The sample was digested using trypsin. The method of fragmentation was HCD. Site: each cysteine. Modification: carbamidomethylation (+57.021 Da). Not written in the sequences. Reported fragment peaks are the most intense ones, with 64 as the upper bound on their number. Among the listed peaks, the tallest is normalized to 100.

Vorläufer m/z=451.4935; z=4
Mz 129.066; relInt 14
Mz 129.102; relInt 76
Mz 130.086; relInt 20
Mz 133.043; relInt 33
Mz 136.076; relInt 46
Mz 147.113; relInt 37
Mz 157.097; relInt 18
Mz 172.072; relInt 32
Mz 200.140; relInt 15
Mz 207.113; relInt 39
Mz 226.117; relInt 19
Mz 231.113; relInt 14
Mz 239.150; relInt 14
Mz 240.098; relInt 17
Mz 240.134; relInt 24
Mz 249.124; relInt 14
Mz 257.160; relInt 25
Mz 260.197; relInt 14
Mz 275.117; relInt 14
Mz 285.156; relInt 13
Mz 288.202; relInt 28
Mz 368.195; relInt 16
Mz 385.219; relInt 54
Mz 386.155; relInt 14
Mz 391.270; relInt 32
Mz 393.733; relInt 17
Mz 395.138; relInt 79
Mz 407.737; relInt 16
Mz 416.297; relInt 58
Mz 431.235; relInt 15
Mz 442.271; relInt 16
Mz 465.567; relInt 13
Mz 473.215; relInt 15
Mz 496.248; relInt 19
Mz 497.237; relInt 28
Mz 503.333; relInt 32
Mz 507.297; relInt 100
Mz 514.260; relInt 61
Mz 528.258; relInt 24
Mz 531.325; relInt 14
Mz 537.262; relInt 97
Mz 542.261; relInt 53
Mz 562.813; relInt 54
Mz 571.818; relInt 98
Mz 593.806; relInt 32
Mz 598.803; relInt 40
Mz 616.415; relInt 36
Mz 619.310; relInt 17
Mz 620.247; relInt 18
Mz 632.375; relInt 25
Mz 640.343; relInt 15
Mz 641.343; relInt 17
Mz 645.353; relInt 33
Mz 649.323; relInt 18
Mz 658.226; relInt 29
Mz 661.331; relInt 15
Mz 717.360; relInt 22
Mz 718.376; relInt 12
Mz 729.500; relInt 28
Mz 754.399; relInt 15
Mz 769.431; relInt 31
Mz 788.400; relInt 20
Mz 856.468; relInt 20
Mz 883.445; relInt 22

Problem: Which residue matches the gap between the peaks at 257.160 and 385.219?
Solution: Difference 128.059, in line with glutamine (Q) (residue mass 128.059).

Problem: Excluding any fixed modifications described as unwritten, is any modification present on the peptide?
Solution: Negative.

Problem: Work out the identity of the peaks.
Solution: {"y1": 147.113, "y2": 260.197, "y6 2+": 393.733, "y8 2+": 507.297, "y9 2+": 571.818, "y10 2+": 645.353, "b2": 257.160, "b3": 385.219, "b4": 514.260, "b5": 661.331, "y1-H2O": 129.102, "y1-NH3": 130.086, "y6-NH3": 769.431, "y9-H2O 2+": 562.813, "b2-H2O": 239.150, "b2-NH3": 240.134, "b3-NH3": 368.195, "b4-H2O": 496.248, "b4-NH3": 497.237, "b4-NH3 2+": 249.124}

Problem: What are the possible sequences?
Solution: KQQEFENIRQQNLK (0.99)
Another precursor seems to contribute: AYCPQIGCSHTDIRK, 4+, precursor 452.22. Ions: b3 395.138, y3 416.297, y4 531.325, b5 620.247, y5 632.375, y7 856.468